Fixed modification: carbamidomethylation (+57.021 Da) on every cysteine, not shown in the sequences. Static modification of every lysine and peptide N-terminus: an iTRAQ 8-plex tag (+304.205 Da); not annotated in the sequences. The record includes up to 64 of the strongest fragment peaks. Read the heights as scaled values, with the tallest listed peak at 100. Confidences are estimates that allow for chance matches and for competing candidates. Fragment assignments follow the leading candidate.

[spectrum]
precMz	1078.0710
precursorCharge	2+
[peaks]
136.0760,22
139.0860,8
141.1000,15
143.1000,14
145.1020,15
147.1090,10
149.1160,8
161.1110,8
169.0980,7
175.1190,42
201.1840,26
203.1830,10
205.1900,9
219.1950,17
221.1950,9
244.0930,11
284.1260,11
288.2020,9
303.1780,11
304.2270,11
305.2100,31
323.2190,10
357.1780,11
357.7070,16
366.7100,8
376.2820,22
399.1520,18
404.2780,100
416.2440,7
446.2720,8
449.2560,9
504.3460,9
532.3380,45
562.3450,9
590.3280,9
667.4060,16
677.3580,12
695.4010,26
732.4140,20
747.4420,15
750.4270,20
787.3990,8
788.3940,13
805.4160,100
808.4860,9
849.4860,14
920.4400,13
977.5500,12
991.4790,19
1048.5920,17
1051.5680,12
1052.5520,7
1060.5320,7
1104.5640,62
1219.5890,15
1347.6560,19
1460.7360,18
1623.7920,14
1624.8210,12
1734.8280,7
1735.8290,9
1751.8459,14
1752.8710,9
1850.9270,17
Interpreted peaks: b1 404.2780; y8 805.4160; y11 1104.5640; b2 532.3380; y1 175.1190; whole tag 305.2100; b3 695.4010; a1 376.2820; imm. Y 136.0760; y10 991.4790; y13 1347.6560; y14 1460.7360; a3 667.4060; y12 1219.5890; y15 1623.7920; y16 1751.8459; y8-NH3 788.3940; y9 920.4400; y7 677.3580; b6 1051.5680; int QD 244.0930; int LQD 357.1780; a2 504.3460; b4 808.4860; y6 590.3280; y2 288.2020; y16-NH3 iso1 1735.8290; y8-H2O 787.3990; y4 446.2720; y16-NH3 1734.8280
Best match: VQYLQDLADQSGSGTIR [secure, 99%]
Elemental formula: C85[13C]7H151N26[15N]O32; Calculated mass: 2154.1224 Da; Precursor error: +2.4 ppm; Explained intensity: 63%; Bonds covered: 14 of 16; Measured neutral mass: 2154.127 Da; Order not fixed by the main ion series: G12-S13, G14-T15

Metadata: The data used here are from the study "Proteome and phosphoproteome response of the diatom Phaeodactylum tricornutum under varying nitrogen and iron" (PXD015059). The sample was obtained from Phaeodactylum tricornutum. The sample: material: cells. Digest: trypsin. Measured on LTQ Orbitrap Velos.